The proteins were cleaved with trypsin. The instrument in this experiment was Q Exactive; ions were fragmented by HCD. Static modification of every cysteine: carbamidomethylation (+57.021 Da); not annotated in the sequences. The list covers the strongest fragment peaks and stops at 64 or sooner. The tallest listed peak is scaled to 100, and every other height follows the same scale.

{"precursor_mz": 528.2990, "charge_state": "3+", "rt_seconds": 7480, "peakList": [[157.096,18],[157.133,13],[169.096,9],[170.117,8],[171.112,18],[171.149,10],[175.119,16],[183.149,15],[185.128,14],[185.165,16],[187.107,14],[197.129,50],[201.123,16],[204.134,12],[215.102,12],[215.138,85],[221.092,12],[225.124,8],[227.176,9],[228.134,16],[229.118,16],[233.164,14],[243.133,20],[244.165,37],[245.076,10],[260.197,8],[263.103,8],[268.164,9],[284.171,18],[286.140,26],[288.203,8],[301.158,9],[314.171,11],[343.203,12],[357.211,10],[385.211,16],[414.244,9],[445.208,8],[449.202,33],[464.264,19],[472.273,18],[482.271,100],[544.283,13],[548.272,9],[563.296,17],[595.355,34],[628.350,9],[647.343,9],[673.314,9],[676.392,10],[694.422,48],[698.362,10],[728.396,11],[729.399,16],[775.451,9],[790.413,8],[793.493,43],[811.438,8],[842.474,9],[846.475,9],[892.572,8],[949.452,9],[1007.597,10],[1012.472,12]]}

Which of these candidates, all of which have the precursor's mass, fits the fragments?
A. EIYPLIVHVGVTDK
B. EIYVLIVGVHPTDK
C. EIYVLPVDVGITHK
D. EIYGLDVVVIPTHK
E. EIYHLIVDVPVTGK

D - EIYGLDVVVIPTHK. b and y ions matched to peaks: 1 for A, 1 for B, 3 for C, 6 for D and 3 for E.

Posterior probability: 0.99
Annotated peaks: [(215.138, "a2+"), (225.124, "b2-H2O+"), (243.133, "b2+"), (284.171, "y2+"), (286.140, "internal GLD"), (314.171, "internal DVV"), (445.208, "b4-H2O+"), (449.202, "internal YGLD"), (464.264, "y4-H2O+"), (482.271, "y4+"), (595.355, "y5+"), (673.314, "b6-H2O+"), (694.422, "y6+"), (793.493, "y7+")]